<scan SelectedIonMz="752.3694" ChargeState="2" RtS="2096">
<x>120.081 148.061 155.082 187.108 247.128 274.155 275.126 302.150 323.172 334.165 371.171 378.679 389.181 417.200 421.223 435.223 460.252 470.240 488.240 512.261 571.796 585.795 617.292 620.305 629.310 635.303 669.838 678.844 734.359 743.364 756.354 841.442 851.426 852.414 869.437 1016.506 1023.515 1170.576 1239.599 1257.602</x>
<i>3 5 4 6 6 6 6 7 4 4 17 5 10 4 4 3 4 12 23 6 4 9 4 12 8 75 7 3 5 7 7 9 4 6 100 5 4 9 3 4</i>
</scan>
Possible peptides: {"HHAAAPNGLPGFSVE": "99%"}
Modifications: none; Calculated monoisotopic mass: 1502.7266 Da; Mass error: -1.6 ppm; Share of listed intensity explained: 87%; Bonds covered: 9 of 14
Marked peaks: 120.081 [immonium F]; 148.061 [y1]; 155.082 [PG internal]; 187.108 [SV internal]; 247.128 [y2]; 275.126 [b2]; 302.150 [PGF internal]; 334.165 [y3]; 378.679 [b8^2]; 389.181 [PGFS internal]; 417.200 [b4]; 435.223 [b9^2]; 488.240 [b5]; 512.261 [b11^2]; 585.795 [b12^2]; 617.292 [y6-18]; 620.305 [b13-18^2]; 629.310 [b13^2]; 635.303 [y6]; 669.838 [b14-18^2]; 678.844 [b14^2]; 743.364 [p-18^2]; 756.354 [b8]; 841.442 [a9]; 851.426 [b9-18]; 852.414 [b9-17]; 869.437 [b9]; 1016.506 [y10]; 1023.515 [b11]; 1170.576 [b12]; 1239.599 [b13-18]; 1257.602 [b13]

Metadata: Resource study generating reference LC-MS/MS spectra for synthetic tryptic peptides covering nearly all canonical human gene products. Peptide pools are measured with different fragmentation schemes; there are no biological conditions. Conditions of this sample: run type: standard. The technique used to fragment the peptides was HCD. Origin: chemical peptide synthesis.